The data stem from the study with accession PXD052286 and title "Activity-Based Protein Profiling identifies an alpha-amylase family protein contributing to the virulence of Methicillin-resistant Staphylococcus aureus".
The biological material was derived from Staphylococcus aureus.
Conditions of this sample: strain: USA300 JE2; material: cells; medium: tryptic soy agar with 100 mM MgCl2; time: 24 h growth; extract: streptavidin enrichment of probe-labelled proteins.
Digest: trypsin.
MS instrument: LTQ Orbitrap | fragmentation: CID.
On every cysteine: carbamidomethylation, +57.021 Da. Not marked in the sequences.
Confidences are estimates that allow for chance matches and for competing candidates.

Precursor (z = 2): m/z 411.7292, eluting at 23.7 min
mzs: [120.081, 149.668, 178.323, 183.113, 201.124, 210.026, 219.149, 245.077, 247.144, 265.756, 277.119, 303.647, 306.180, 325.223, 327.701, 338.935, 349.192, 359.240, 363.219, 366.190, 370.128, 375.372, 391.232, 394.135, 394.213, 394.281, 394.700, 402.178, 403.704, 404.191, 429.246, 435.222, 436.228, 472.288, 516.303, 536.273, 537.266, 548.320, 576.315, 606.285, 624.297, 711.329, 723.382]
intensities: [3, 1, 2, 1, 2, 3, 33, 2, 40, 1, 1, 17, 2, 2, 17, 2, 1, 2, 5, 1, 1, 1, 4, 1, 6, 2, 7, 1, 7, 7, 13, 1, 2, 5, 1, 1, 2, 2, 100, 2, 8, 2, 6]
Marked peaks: 120.081 -> imm F, 201.124 -> y2-NH3, 219.149 -> a2, 247.144 -> b2, 394.213 -> b3, 429.246 -> y4, 576.315 -> y5, 723.382 -> y6
Peptide: VFFPNAK
Probability correct: 0.60
Other candidates: anything else (prob. 0.40)